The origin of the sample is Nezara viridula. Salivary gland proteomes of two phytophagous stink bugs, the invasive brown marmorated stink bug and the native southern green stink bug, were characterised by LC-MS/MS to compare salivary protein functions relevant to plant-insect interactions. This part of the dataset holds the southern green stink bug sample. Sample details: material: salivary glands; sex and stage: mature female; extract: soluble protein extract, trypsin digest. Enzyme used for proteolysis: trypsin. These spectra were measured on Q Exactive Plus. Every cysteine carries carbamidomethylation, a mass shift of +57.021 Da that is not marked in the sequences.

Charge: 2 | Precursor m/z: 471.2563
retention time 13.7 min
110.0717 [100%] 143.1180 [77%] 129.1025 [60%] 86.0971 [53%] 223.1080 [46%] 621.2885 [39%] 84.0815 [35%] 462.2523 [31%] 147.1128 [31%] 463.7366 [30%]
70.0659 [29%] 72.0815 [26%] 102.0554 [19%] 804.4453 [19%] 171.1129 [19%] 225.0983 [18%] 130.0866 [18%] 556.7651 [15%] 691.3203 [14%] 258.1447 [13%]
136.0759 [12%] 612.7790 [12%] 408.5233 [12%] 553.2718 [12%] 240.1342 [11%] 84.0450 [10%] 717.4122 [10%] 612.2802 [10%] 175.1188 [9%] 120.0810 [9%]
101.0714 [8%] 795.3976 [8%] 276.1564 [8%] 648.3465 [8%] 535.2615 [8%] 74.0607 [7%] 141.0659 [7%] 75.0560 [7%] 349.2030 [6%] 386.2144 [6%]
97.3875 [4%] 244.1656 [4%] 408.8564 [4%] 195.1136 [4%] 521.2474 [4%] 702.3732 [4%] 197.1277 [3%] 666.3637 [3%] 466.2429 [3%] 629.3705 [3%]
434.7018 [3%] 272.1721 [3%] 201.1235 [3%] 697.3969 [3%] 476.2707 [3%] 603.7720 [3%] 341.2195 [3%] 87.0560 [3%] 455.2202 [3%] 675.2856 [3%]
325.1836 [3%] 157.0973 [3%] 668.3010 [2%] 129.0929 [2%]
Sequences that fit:
#1 HSLQSLEK: 99%
Modifications: none
Error: +0.3 ppm
Explained intensity: 51%
Bond coverage: 6 of 7
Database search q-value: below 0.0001
From protein: Laminin subunit alpha (NEZAVI_LOCUS2891, A0A9P0GY12)
Protein positions: 2361-2368
Observed mass: 940.498 Da
Annotated peaks:
147.1128 y1
276.1564 y2
476.2707 y4
717.4122 y6
804.4453 y7
225.0983 b2
466.2429 b4
553.2718 b5
666.3637 b6
795.3976 b7
129.1025 y1-H2O
130.0866 y1-NH3
258.1447 y2-H2O
535.2615 b5-H2O
648.3465 b6-H2O
462.2523 p-H2O 2+
84.0450 imm(E-H2O)
84.0815 imm(K-NH3)
86.0971 imm(L/I)
101.0714 imm(Q)
102.0554 imm(E)
110.0717 imm(H)